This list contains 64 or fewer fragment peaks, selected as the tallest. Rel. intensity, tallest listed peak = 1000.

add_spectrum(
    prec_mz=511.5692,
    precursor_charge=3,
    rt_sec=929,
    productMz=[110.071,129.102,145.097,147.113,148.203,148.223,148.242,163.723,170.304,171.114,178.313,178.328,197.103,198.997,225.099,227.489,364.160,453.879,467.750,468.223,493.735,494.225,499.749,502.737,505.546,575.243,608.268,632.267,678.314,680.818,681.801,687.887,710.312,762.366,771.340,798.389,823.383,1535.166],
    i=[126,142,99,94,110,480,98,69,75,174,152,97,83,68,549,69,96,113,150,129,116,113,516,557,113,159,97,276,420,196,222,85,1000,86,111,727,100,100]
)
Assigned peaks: [(110.071, "imm(H)"), (129.102, "y1-H2O"), (147.113, "y1"), (171.114, "b2"), (467.750, "y8-CH4SO++"), (499.749, "y8++"), (575.243, "y9++"), (608.268, "y5"), (632.267, "b6"), (678.314, "y12-CH4SO++"), (681.801, "y11++"), (710.312, "y12++")]
Best candidate: IGVNC[Trioxidation]PHRM[Oxidation]ENAK
Estimated probability: 0.40
Other contenders: IGVNC[Trioxidation]P[Oxidation]HRMENAK, probability 0.40
Same sequence; the site is what is uncertain.
Precursor neutral mass: 1531.686 Da

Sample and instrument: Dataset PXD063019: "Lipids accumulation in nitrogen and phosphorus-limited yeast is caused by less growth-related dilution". The study covers Yarrowia lipolytica and Rhodotorula toruloides. Sample conditions: strain: IFO0880; material: cells; method: label-free data-dependent acquisition, Orbitrap Fusion Lumos. enzyme=trypsin. Which fragmentation method? HCD.